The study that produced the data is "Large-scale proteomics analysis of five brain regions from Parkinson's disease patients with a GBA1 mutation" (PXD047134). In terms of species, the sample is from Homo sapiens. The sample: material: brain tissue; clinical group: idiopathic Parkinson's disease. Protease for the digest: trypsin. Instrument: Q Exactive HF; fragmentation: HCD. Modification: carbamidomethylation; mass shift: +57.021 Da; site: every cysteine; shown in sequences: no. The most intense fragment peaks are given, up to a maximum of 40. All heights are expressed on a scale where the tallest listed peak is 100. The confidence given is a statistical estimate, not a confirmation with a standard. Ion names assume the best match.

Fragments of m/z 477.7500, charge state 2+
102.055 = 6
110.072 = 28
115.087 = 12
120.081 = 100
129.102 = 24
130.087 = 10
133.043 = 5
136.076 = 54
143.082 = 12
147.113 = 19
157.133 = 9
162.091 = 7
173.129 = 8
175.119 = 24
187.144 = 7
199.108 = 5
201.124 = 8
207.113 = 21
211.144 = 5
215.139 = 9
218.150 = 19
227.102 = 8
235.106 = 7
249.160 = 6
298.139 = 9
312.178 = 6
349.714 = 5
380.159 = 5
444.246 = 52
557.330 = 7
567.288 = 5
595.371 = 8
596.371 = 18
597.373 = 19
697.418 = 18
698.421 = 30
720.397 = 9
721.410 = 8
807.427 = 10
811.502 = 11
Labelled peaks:
y1 +K 147.113
y2 +A 218.150
y4 +PE 444.246
y5 +I 557.330
y6 +Y 720.397
y7 +S 807.427
b2 +FS 235.106
y1-H2O 129.102
y1-NH3 130.087
y2-NH3 201.124
b3-H2O 380.159
a2 207.113
int PE-CO 199.108
int IP 211.144
int PE 227.102
int PEA 298.139
imm. E 102.055
imm. F 120.081
imm. Y 136.076
First choice: FSYIPEAK
Est. probability: 0.99
Modifications: none; Monoisotopic mass: 953.4858 Da; Precursor error: -0.4 ppm; Intensity explained: 60%; Bond coverage: 6 of 7; Source protein: Glutamate receptor ionotropic, NMDA 2A (GRIN2A, Q12879); Order taken from the database: P5-E6